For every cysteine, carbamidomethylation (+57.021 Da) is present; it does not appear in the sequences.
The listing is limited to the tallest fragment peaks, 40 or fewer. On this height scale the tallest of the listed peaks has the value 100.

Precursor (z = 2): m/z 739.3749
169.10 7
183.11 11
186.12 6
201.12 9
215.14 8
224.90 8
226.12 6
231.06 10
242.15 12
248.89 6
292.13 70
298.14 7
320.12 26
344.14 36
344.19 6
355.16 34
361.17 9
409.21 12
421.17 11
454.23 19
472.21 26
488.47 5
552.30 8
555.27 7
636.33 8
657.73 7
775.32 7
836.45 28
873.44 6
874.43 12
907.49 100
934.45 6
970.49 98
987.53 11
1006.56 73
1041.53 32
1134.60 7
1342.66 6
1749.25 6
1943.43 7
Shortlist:
1. DDLQVASLNLFDK (0.90)
Modifications: none
Molecular formula: C65H104N16O23
Theoretical neutral mass: 1476.7460 Da
Precursor mass error: -7.3 ppm
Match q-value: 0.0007
Observed mass: 1476.735 Da
Specificity: one end was not made by the enzyme
Order taken from the database: S7-L8, N9-L10, F11-K13
Peak identities:
409.21,y3
636.33,y5
836.45,y7
907.49,y8
1006.56,y9
1134.60,y10
231.06,b2
344.14,b3
472.21,b4

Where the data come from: Source organism: Verticillium dahliae JR2. Recorded for this sample: strain: JR2; material: mycelium; medium: simulated xylem medium; time: 2 days; extract: GFP pull-down eluate. The peptides result from digestion with trypsin. The peptides were measured on Q Exactive HF. The peak lists were processed by MaxQuant, which moves fragments of known charge to their 1+ m/z.